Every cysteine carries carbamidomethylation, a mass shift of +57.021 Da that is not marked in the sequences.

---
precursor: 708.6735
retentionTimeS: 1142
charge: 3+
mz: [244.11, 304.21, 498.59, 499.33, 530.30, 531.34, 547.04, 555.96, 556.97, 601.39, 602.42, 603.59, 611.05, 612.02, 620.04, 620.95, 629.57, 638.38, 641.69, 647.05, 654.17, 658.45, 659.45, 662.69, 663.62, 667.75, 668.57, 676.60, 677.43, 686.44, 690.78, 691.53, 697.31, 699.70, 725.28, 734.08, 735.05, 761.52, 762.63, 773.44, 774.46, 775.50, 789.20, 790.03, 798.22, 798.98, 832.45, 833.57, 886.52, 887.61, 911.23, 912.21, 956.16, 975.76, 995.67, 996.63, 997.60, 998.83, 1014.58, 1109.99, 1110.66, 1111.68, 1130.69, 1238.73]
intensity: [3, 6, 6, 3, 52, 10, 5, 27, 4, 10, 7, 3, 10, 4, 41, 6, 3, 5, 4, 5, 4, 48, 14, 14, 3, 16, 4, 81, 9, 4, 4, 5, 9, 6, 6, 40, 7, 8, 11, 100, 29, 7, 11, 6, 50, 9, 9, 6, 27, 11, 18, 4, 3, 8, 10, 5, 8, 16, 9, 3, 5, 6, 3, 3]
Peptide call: KSGKGTAMAYDQIDGAPEER, probability 99%
Chemical formula: C88H142N26O33S
Calculated mass: 2122.9953 Da
Explained intensity: 80%
Cleavages seen: 12 of 19
Organism: Bacillus subtilis
Observed mass: 2122.999 Da
Ions assigned: y2 (304.21), y4 (530.30), y4 iso1 (531.34), b11 2+ (555.96), y5 (601.39), b12-H2O 2+ (611.05), b12 2+ (620.04), y11 2+ (647.05), y6 (658.45), y6 iso1 (659.45), b13-H2O 2+ or b13-NH3 2+ (667.75), b13 2+ (676.60), b14 2+ (734.08), b8 (761.52), b15 2+ (762.63), y7 (773.44), y7 iso1 (774.46), b16-H2O 2+ (789.20), b16 2+ (798.22), b9 (832.45), b9 iso1 (833.57), y8 (886.52), y8 iso1 (887.61), b18 2+ (911.23), b19 2+ (975.76), b10 (995.67), y9-NH3 (997.60), y19 2+ (998.83), y9 (1014.58), b11 (1110.66), b12 (1238.73)

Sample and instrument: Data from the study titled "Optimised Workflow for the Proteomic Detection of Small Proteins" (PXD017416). This sample is of Bacillus subtilis subsp. subtilis str. 168 origin. Sample conditions: strain: 168 trp+; material: cells (intracellular proteins); extract: Arg-C digest; method: LTQ Orbitrap Elite, CID. Fragmentation: CID. Fragments were measured at unit resolution, so match them within 0.5 m/z.